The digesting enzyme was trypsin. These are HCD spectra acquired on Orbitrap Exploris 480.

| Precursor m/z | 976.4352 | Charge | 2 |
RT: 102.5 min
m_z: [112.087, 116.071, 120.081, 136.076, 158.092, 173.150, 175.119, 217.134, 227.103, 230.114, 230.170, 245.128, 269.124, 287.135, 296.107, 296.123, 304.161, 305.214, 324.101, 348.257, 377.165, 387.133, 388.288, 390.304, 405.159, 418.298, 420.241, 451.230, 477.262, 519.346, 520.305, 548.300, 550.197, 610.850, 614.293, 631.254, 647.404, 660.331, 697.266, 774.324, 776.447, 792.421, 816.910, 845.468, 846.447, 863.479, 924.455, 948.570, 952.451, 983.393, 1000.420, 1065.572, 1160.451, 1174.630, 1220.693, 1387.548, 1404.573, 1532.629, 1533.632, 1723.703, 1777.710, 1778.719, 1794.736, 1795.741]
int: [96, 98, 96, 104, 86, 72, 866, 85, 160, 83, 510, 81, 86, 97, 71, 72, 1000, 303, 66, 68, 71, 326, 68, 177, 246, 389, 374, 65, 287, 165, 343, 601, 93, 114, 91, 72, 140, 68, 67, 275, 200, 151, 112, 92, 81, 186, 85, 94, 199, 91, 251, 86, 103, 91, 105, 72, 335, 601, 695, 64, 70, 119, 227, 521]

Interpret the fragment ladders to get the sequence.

Precursor m/z 976.4352, charge 2+, neutral mass 1950.856 Da.

The y ions, taken from the C-terminus, build up from water plus a proton (19.018):
y1 175.119: +156.101 = R
y2 304.161: +129.042 = E
y3 451.230: +147.069 = F
y4 614.293: +163.063 = Y
y5 774.324: +160.031 = C(+57.02)
y7 1000.420: +226.096 = a gap that could be E + P
y8 1160.451: +160.031 = C(+57.02)
y10 1404.573: +244.122 = a gap that could be F + P, or L/I + M
y? 1532.629: +128.056 = a gap that could be Q, or A + G
From the final y ion to the full peptide (MH+): 419.23 = D with the terminal +304.21

b ladder as read from the N-terminus, with a proton (1.007) as the base:
b1 420.241: +419.234 = D with the terminal +304.21
b2 477.262: +57.021 = G
b3 548.300: +71.038 = A
b5 792.421: +244.121 = a gap that could be F + P, or L/I + M
b6 952.451: +160.030 = C(+57.02)

From these steps alone: (tmtpro)-DGA[244.121 Da]C(cam)[226.096 Da]C(cam)YFER.

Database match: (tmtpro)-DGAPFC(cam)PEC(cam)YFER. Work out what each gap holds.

Gap 244.121 -> PF (244.121)
Gap 226.096 -> PE (226.095)
Calculated mass 1950.857 Da; observed 1950.856 Da.

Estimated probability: 99%
What each peak is: 175.119 y(1), 304.161 y(2), 451.230 y(3), 614.293 y(4), 774.324 y(5), 1000.420 y(7), 1160.451 y(8), 1404.573 y(10), 1532.629 y(12), 420.241 b(1), 477.262 b(2), 548.300 b(3), 792.421 b(5), 952.451 b(6), 158.092 y(1)-NH3, 287.135 y(2)-NH3, 983.393 y(7)-NH3, 1387.548 y(10)-NH3, 520.305 a(3), 924.455 a(6), 217.134 internal-PF-CO, 227.103 internal-PE, 245.128 internal-PF, 296.107 internal-C(cam)Y-CO, 324.101 internal-C(cam)Y, 387.133 internal-C(cam)PE, 405.159 internal-PFC(cam), 550.197 internal-PEC(cam)Y, 631.254 internal-PFC(cam)PE, 697.266 internal-PEC(cam)YF, 112.087 imm(R-NH3), 120.081 imm(F), 136.076 imm(Y), 305.214 intact tag, 1533.632 y(12) M+1